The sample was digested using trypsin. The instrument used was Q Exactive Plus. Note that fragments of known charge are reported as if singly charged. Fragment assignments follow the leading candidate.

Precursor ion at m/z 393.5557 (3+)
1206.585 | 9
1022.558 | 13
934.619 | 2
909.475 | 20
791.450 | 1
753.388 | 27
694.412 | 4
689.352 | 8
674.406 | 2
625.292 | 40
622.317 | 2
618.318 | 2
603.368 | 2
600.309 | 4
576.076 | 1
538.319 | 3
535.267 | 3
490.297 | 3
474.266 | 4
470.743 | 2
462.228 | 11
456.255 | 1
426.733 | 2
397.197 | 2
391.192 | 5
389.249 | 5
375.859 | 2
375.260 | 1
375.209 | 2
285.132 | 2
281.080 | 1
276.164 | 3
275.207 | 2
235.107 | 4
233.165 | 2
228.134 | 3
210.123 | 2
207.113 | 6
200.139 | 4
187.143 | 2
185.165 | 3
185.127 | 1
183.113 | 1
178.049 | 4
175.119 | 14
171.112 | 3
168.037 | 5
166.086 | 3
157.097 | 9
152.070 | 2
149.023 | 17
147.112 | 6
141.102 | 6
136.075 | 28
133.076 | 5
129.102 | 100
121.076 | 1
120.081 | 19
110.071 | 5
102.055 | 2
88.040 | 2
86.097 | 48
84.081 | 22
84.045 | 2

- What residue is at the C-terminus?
  Arginine (R).

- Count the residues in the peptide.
  Residue count: 11.

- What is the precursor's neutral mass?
  Neutral mass: 1177.645 Da; formula: (m/z − 1.00728) × 3.

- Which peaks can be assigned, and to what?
  * 84.081 = imm(K-NH3)
* 86.097 = imm(L/I)
* 88.040 = imm(D)
* 129.102 = a2
* 136.075 = imm(Y)
* 157.097 = b2
* 171.112 = IG internal
* 175.119 = y1
* 207.113 = YA-CO internal
* 235.107 = YA internal
* 391.192 = y3
* 426.733 = y7^2+
* 462.228 = y4
* 625.292 = y5
* 753.388 = y6
* 909.475 = y8
* 1022.558 = y9

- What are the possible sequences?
  GVIGVKYATDR
ID confidence: 99%

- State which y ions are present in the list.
  y1, y3, y4, y5, y6, y7, y8 and y9.

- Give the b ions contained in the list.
  b2.

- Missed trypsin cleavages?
  No cut occurred after K6, so the count is 1.